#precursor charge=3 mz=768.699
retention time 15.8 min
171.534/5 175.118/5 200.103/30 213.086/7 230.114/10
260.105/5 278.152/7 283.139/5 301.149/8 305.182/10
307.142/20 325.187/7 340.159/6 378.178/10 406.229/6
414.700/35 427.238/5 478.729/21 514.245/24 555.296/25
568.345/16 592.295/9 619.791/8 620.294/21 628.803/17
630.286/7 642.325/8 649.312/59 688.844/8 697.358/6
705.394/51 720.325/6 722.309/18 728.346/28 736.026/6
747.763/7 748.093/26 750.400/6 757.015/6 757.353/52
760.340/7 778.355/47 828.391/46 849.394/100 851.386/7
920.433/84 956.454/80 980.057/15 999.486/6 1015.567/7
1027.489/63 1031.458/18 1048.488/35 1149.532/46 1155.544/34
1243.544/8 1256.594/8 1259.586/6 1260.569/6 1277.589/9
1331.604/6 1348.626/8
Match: RAQAQSDAQAQTQAAEGGETSAK
Est. probability: 0.99
Other possibilities: none in contention
Modifications: none | Calculated monoisotopic mass: 2303.0738 Da | Share of listed intensity explained: 80% | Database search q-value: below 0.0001 | Source protein: Ryanodine receptor (A0A7M7T6K6) | Protein's organism: Nasonia vitripennis
Peak identities:
- 200.10: int(AQ)
- 230.11: int(QT)
- 278.15: b5++
- 283.14: int(AQT-H2O)
- 301.15: int(AQT)
- 305.18: y3
- 406.23: y4
- 414.70: b8++
- 427.24: b4
- 478.73: b9++
- 514.25: b10++
- 555.30: b5
- 592.30: y6
- 619.79: b12-H2O++
- 620.29: b12-NH3++
- 628.80: b12++
- 630.29: y13-H2O++
- 642.33: b6
- 649.31: y7
- 728.35: b14++
- 757.35: b7
- 760.34: y8-H2O
- 778.36: y8
- 828.39: b8
- 849.39: y9
- 920.43: y10
- 956.45: b9
- 999.49: a10
- 1027.49: b10
- 1031.46: y11-NH3
- 1048.49: y11
- 1149.53: y12
- 1155.54: b11
- 1256.59: b12
- 1259.59: y13-H2O
- 1260.57: y13-NH3
- 1277.59: y13
- 1331.60: y14-NH3
- 1348.63: y14

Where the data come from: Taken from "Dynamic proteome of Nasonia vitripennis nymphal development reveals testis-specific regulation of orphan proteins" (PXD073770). The specimen is from Nasonia vitripennis. Peptides were produced with trypsin as the protease. Instrument used: Q Exactive HF.